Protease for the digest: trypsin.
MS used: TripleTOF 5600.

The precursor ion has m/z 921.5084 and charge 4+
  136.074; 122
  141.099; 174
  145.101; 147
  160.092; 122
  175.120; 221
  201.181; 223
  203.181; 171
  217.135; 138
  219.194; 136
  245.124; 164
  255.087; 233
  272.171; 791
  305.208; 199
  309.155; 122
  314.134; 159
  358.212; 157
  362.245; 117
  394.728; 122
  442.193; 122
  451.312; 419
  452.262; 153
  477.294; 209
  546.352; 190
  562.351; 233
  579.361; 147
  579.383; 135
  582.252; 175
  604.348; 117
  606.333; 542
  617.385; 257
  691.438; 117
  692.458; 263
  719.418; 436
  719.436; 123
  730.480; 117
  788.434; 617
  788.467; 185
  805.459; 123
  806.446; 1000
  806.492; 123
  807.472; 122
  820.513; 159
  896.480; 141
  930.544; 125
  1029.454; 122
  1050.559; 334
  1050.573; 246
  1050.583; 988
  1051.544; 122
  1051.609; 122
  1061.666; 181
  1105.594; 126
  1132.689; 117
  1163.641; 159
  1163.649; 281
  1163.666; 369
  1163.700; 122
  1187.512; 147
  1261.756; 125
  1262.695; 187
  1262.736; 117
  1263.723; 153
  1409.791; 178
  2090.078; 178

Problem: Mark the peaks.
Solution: y_1 = 451.31, y_2 = 579.38, y_3 = 692.46, y_4 = 820.51, y_6 = 1061.67, y_7 = 1132.69, y_8 = 1261.76, y_16 = 2090.08, b_2 = 477.29, b_3 = 606.33, b_4 = 719.42, b_5 = 806.45, b_7 = 1050.57, b_8 = 1163.67, b_9 = 1262.74, b_10 = 1409.79, y_2-NH3 = 562.35, b_5-H2O = 788.43, internal PTD = 314.13, internal PFI = 358.21, internal PTDQ = 442.19, internal PFIVF = 604.35, tag ion = 305.21

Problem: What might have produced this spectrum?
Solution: [iTRAQ8plex]-TAELSPFIVFIAPTDQGTQTEALQQLQK[iTRAQ8plex]
Reliability: secure

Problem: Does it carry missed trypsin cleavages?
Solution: None.

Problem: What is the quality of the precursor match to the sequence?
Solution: The calculated m/z is 921.5093, so the error is -0.9 ppm.